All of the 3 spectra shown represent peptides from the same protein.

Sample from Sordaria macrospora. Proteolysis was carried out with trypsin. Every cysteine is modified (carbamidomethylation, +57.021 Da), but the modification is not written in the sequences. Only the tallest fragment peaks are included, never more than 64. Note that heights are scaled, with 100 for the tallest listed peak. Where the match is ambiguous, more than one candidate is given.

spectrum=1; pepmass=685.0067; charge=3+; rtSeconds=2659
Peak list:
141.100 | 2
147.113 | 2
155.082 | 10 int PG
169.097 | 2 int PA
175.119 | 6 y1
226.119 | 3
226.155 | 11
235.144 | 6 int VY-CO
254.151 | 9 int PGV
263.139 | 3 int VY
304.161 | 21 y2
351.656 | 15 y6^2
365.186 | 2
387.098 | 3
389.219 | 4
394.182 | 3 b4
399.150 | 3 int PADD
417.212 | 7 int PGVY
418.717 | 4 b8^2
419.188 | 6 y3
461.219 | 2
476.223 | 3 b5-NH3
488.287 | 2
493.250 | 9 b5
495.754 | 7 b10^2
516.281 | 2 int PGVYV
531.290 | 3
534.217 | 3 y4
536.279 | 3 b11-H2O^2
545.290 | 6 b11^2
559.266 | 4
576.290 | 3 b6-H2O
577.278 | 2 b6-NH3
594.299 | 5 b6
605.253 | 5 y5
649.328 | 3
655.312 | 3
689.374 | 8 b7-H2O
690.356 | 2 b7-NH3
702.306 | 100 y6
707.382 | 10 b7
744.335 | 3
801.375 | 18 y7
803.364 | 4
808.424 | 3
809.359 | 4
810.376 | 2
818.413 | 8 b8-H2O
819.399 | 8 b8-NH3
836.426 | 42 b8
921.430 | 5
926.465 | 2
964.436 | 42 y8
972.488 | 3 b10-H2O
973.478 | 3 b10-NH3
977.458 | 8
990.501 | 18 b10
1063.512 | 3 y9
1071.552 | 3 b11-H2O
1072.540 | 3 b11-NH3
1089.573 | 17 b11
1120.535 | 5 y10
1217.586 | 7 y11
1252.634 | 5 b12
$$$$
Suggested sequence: QGHAVTIEPGVYVPADDER
Reliability: 99%

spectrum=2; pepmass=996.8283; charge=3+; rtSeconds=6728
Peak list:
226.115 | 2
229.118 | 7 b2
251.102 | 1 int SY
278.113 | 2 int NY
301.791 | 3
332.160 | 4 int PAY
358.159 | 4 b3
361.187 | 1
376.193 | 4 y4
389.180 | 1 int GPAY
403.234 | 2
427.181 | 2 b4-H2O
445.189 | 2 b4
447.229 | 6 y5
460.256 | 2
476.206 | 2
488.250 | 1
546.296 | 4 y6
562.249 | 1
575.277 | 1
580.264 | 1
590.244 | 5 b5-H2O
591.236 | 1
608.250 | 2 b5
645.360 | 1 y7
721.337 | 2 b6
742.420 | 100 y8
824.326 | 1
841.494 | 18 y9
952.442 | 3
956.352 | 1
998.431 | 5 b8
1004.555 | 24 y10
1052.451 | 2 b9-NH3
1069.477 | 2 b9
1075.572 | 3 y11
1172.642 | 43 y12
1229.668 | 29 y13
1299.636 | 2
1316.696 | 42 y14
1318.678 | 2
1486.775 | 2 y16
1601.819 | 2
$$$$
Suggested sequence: DLESYLNYAFTANGLSGPAYVPVVAGGSR
Reliability: 99%

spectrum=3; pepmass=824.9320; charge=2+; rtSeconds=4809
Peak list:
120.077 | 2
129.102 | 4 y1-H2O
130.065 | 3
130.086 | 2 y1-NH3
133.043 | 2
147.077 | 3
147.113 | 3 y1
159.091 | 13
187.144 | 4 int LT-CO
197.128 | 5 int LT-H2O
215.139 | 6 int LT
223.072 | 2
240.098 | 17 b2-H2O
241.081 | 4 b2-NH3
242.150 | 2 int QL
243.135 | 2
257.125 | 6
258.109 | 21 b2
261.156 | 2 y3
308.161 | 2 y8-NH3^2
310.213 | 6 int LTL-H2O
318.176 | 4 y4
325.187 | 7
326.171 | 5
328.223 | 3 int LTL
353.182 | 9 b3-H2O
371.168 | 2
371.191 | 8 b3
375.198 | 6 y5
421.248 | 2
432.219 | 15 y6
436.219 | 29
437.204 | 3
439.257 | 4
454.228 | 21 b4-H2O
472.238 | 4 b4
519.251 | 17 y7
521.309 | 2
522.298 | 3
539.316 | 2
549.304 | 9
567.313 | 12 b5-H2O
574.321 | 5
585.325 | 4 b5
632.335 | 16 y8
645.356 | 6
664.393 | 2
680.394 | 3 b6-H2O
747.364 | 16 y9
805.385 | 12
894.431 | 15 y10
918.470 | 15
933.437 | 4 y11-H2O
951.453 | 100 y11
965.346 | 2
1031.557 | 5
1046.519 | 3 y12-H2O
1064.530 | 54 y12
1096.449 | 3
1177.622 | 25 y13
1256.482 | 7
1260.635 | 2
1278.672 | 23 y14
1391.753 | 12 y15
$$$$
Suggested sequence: EQLTLLGFDLSGGGGGK
Reliability: 99%

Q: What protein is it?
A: Xaa-Pro aminopeptidase (SMACR_07000, A0A8S8ZN88).

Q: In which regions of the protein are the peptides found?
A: DLESYLNYAFTANGLSGPAYVPVVAGGSR (284-312), EQLTLLGFDLSGGGGGK (399-415), QGHAVTIEPGVYVPADDER (446-464).

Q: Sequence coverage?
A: Of 506 residues, they cover 65 (13%).